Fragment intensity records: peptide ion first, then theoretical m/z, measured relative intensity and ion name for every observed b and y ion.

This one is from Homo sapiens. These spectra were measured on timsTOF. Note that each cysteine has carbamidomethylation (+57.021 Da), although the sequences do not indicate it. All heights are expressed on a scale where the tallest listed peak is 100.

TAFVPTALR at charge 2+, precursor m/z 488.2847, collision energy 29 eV
[288.2030 6] = y2
[320.1605 8] = b3
[419.2289 8] = b4
[460.2878 5] = y4
[516.2817 7] = b5
[557.3406 100] = y5
[617.3293 6] = b6
[656.4090 25] = y6
[801.4505 4] = b8
[803.4774 17] = y7
[874.5145 8] = y8

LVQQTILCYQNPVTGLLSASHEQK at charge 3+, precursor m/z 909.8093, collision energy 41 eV
[213.1598 56] = b2
[341.2183 58] = b3
[469.2769 50] = b4
[506.7747 78] = y9^2+
[541.2729 43] = y4
[570.3246 64] = b5
[585.8093 57] = y11^2+
[628.3049 24] = y5
[635.3435 61] = y12^2+
[683.4086 33] = b6
[683.8699 80] = y13^2+
[699.3420 44] = y6
[740.8914 46] = y14^2+
[786.3741 100] = y7
[796.4927 69] = b7
[804.9207 40] = y15^2+
[899.4581 41] = y8
[956.5234 39] = b8
[966.4677 61] = y17^2+
[1012.5422 52] = y9
[1023.0096 61] = y18^2+
[1069.5636 33] = y10
[1079.5518 75] = y19^2+
[1119.5867 81] = b9
[1130.0756 43] = y20^2+
[1162.6071 72] = b21^2+
[1170.6113 71] = y11
[1194.1049 82] = y21^2+
[1247.6453 50] = b10
[1258.1342 78] = y22^2+
[1361.6882 46] = b11
[1366.7325 35] = y13
[1480.7754 34] = y14

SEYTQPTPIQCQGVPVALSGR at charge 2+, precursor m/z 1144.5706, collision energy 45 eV
[319.1725 64] = y3
[503.2936 49] = y5
[609.2515 96] = b5
[699.4148 53] = y7
[807.3519 86] = b7
[1143.5939 90] = y11
[1145.5474 100] = b10
[1433.6366 84] = b12
[1481.7893 40] = y14
[1679.8898 62] = y16

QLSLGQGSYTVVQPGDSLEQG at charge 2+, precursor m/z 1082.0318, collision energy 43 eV
[333.1405 42] = y3
[446.2245 100] = y4
[533.2566 53] = y5
[627.3461 49] = b6
[648.2835 40] = y6
[684.3675 78] = b7
[802.3577 46] = y8
[930.4163 70] = y9
[934.4629 34] = b9
[1029.4847 42] = y10
[1035.5105 42] = b10
[1229.6008 90] = y12
[1233.6473 36] = b12
[1361.7059 27] = b13

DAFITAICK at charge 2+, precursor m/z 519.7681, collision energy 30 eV
[307.1435 52] = y2
[334.1397 93] = b3
[420.2275 63] = y3
[447.2238 57] = b4
[491.2646 100] = y4
[548.2715 93] = b5
[592.3123 68] = y5
[619.3086 52] = b6
[705.3964 95] = y6
[732.3926 44] = b7
[852.4648 78] = y7
[923.5019 32] = y8

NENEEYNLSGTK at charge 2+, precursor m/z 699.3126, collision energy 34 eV
[244.0928 98] = b2
[358.1357 73] = b3
[392.2140 100] = y4
[487.1783 44] = b4
[505.2980 44] = y5
[616.2209 51] = b5
[619.3409 91] = y6
[779.2842 37] = b6
[782.4043 49] = y7
[911.4469 79] = y8
[1040.4895 60] = y9
[1154.5323 29] = y10

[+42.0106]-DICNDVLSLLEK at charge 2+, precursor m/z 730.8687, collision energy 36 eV
[271.1288 33] = b2
[276.1554 15] = y2
[389.2395 46] = y3
[431.1595 28] = b3
[502.3235 21] = y4
[545.2025 11] = b4
[589.3555 80] = y5
[660.2294 38] = b5
[702.4396 100] = y6
[759.2978 14] = b6
[801.5081 30] = y7
[872.3818 27] = b7
[916.5350 35] = y8
[959.4139 12] = b8
[1030.5779 80] = y9
[1185.5820 6] = b10
[1190.6085 45] = y10
[1303.6926 8] = y11
[1314.6246 10] = b11

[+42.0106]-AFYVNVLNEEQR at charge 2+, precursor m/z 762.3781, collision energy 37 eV
[261.1234 37] = b2
[303.1775 19] = y2
[424.1867 55] = b3
[432.2201 25] = y3
[523.2551 11] = b4
[561.2627 39] = y4
[637.2980 41] = b5
[675.3057 47] = y5
[736.3665 100] = b6
[788.3897 86] = y6
[849.4505 24] = b7
[887.4581 17] = y7
[1001.5010 36] = y8
[1092.5360 16] = b9
[1100.5695 56] = y9
[1263.6328 16] = y10

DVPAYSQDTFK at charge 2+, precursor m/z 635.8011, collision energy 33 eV
[294.1812 15] = y2
[312.1554 11] = b3
[383.1925 16] = b4
[395.2289 18] = y3
[510.2558 7] = y4
[546.2559 9] = b5
[638.3144 13] = y5
[725.3464 68] = y6
[761.3464 6] = b7
[888.4098 100] = y7
[959.4469 86] = y8
[1056.4996 57] = y9